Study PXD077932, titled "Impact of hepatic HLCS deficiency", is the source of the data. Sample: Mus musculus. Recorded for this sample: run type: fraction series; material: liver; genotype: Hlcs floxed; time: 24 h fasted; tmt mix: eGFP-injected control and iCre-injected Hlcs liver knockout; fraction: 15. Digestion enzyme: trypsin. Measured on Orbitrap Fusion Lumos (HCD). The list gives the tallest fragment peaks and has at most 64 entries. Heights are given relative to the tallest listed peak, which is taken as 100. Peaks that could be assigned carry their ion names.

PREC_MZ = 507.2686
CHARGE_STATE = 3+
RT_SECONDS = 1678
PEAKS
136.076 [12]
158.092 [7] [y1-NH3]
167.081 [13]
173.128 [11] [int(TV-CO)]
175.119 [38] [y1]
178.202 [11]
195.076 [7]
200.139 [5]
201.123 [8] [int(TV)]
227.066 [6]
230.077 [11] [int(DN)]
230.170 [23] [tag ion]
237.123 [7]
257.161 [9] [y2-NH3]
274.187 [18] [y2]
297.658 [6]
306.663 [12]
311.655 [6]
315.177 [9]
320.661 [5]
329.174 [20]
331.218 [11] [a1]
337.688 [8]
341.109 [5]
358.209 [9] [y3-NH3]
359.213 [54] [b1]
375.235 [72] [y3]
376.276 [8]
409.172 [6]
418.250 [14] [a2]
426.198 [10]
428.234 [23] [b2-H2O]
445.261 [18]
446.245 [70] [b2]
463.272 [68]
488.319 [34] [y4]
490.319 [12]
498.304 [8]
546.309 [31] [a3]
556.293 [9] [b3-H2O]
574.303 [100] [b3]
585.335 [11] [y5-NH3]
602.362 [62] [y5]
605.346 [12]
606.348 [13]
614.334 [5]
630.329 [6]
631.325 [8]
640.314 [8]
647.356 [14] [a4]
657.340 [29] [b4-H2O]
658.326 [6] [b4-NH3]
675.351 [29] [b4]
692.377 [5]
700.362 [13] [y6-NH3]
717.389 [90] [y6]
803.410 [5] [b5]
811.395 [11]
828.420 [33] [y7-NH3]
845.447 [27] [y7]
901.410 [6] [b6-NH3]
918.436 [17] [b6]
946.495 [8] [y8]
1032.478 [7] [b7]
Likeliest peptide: (tmt)-ESQTQDNITVR
Chance of being right: 99%
Other candidates: none found
Modifications: a TMT 6/10/11-plex tag on the N-terminus
Elemental formula: C59[13C]4H107N18[15N]O24
Error: -0.1 ppm
Bond coverage: 10 of 10
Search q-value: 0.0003
Protein match: Regulator of nonsense transcripts 1 (Upf1, Q9EPU0)
Taxon: Mus musculus
Observed mass: 1518.784 Da
Residues whose order the peaks leave open: none